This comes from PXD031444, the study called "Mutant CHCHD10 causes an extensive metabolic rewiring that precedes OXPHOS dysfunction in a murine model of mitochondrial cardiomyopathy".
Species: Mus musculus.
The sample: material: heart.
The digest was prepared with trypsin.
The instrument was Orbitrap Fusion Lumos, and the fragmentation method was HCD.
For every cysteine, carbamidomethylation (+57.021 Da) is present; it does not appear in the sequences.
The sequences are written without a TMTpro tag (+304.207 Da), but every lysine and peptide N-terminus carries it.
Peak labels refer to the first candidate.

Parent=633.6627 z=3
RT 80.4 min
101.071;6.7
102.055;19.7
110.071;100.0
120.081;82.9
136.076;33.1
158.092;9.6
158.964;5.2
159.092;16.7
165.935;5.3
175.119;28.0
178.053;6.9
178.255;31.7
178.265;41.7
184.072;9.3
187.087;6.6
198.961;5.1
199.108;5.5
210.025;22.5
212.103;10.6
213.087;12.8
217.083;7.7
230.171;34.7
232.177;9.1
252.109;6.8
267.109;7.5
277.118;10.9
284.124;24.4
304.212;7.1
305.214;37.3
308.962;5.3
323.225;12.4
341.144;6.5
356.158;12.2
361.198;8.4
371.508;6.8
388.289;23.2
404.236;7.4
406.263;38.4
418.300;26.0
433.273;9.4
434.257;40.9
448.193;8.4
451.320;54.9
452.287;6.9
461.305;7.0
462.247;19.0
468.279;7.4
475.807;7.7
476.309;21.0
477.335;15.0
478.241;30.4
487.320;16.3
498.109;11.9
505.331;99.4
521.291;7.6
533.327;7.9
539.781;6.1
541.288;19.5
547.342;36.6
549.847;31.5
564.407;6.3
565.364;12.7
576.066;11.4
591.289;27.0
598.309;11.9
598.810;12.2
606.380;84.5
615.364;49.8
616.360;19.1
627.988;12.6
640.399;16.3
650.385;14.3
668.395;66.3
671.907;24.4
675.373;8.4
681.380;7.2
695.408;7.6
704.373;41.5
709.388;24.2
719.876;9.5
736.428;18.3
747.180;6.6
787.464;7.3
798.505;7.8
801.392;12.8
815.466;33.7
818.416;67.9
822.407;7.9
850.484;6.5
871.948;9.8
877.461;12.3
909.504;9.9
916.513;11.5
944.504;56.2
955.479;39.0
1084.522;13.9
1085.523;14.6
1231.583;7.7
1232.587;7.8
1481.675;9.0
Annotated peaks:
175.119  y1 +R
361.198  y2 +W
462.247  y3 +T
591.289  y4 +E
704.373  y5 +L
818.416  y6 +N
955.479  y7 +H
478.241  y7(2+)
1084.522  y8 +E
1231.583  y9 +F
1481.675  y11 +SY
418.300  b1 +L
505.331  b2 +S
668.395  b3 +Y
815.466  b4 +F
944.504  b5 +E
541.288  b6(2+) +H
598.309  b7(2+) +N
158.092  y1-NH3
801.392  y6-NH3
487.320  b2-H2O
650.385  b3-H2O
477.335  a2
640.399  a3
787.464  a4
916.513  a5
627.988  precursor-NH3(3+)
252.109  HN internal
267.109  EH internal
277.118  FE internal
102.055  imm. E
110.071  imm. H
120.081  imm. F
136.076  imm. Y
159.092  imm. W
305.214  whole tag
598.810  b7(2+)+i
1085.523  y8+i
1232.587  y9+i
Putative IDs:
- LSYFEHNLETWR (99%)
Molecular formula: C82[13C]7H128N20[15N]2O24 | Theoretical neutral mass: 1897.9647 Da | Mass error: +0.8 ppm | Share of listed intensity explained: 52% | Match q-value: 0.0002 | Species: Mus musculus | Measured neutral mass: 1897.966 Da | Order not fixed by the main ion series: none